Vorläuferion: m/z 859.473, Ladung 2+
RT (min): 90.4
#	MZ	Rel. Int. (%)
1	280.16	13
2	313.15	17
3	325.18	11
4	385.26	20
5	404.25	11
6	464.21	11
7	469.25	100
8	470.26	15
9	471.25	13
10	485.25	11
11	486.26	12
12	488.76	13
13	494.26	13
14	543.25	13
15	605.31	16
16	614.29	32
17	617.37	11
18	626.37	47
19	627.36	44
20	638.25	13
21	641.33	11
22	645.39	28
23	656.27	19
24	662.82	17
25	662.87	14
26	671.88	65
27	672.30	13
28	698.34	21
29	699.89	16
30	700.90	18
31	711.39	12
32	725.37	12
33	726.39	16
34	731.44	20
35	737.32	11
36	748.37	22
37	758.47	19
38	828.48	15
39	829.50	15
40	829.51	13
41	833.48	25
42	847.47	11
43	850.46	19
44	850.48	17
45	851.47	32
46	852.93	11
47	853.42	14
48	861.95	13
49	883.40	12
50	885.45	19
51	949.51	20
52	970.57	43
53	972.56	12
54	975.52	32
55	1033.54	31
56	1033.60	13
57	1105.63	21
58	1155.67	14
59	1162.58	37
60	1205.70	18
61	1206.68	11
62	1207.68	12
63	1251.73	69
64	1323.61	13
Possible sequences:
- DFIHTASISFLTPLR	90%
PTMs: none | Molecular formula: C80H124N20O22 | Bonds covered: 6 of 14 | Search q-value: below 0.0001 | Protein match: Endophilin-B2 (SH3GLB2, Q9NR46) | Residues: 131-145 | Organism: Homo sapiens | Neutral mass: 1716.931 Da | Residues the ladder does not order: D1-I3, S7-I8, S9-T12, P13-R15
Ions assigned:
- 385.26: y3
- 614.29: b5
- 662.87: y12-H2O^2
- 671.88: y12^2
- 833.48: y7
- 850.46: precursor-H2O^2
- 885.45: b8
- 1033.60: y9
- 1205.70: y11

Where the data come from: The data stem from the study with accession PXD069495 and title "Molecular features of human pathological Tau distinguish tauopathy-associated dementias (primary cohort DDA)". organism=Homo sapiens. Experimental condition: material: cerebral cortex; clinical group: chronic traumatic encephalopathy; extract: sarkosyl-insoluble fraction. Protease: trypsin. Data acquired on timsTOF Pro.